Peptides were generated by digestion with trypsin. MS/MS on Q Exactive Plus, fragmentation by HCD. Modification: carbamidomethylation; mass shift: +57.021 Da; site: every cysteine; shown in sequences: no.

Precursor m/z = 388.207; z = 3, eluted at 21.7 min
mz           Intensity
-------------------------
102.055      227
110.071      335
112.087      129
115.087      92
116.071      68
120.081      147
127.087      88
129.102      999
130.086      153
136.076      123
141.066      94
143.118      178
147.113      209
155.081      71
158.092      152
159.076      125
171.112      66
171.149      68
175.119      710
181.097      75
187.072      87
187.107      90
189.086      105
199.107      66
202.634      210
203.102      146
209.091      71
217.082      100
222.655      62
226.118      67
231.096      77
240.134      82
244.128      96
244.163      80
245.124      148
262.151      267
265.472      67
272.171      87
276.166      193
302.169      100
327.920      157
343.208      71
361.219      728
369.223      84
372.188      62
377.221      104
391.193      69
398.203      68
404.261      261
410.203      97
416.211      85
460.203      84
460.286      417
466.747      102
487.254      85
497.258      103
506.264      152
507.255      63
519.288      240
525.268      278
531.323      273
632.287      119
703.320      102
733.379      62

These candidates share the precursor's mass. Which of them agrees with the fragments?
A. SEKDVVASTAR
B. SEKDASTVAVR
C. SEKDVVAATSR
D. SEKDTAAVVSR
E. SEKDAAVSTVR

The answer is SEKDTAAVVSR, option D. The matched b and y ions number 3 for A, 3 for B, 4 for C, 9 for D and 3 for E.

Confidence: confident
Peaks accounted for: 102.055: immonium E, 112.087: immonium R-NH3, 158.092: y1-NH3, 175.119: y1, 189.086: a2, 217.082: b2, 226.118: int(TAA-H2O), 244.128: int(TAA), 245.124: y2-NH3, 262.151: y2, 343.208: y3-H2O, 361.219: y3, 416.211: int(KDTA), 460.203: b4, 460.286: y4, 531.323: y5, 632.287: b6, 703.320: b7